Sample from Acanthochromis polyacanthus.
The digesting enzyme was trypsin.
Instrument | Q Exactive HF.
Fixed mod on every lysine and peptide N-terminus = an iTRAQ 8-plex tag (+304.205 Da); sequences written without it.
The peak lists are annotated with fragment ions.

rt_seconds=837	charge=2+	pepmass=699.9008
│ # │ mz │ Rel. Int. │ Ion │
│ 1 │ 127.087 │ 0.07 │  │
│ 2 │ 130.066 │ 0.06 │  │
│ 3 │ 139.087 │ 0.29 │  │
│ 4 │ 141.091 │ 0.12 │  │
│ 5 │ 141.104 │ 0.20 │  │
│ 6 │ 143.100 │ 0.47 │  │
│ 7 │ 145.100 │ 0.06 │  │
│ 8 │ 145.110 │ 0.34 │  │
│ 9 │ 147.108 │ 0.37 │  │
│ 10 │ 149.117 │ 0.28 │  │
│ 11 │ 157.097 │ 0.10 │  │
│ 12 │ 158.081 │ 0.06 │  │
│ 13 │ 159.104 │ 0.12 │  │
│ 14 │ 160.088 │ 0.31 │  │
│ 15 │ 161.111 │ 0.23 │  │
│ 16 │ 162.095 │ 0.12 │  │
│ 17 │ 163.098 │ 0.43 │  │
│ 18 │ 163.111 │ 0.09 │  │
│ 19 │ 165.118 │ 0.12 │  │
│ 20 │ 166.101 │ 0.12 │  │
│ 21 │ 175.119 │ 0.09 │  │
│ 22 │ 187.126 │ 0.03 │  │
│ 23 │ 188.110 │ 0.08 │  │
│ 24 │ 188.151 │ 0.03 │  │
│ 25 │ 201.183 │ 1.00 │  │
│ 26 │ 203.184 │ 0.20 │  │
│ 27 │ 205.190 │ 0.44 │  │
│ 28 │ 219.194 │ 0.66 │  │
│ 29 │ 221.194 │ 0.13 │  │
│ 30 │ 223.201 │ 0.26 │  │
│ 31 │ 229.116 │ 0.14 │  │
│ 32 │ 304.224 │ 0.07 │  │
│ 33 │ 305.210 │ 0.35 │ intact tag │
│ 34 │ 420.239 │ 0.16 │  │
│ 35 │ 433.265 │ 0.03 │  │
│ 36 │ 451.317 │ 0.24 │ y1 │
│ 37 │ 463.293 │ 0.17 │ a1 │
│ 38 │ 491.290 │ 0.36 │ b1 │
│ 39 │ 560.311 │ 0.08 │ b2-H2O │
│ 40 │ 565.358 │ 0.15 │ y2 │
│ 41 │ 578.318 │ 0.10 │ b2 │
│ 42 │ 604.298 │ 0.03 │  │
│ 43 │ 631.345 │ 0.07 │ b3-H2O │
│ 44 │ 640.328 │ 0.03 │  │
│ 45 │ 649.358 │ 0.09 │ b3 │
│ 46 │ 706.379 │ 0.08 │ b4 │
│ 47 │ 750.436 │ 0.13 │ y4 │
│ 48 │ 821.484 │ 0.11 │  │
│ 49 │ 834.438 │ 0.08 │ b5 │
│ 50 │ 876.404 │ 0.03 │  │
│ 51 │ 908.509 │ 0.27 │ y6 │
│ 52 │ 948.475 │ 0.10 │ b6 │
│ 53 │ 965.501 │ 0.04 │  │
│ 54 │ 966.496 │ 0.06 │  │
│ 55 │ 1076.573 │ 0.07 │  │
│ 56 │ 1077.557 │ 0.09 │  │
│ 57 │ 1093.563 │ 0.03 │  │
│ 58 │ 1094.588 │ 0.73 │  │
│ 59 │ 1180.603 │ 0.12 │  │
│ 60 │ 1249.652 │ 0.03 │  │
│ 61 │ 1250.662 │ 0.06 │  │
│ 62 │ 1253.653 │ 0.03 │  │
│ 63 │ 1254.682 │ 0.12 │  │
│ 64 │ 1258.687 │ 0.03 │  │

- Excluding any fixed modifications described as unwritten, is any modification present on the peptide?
  None.

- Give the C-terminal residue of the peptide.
  Lysine (K)

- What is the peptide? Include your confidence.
  WSAGQNK
Est. probability: 99%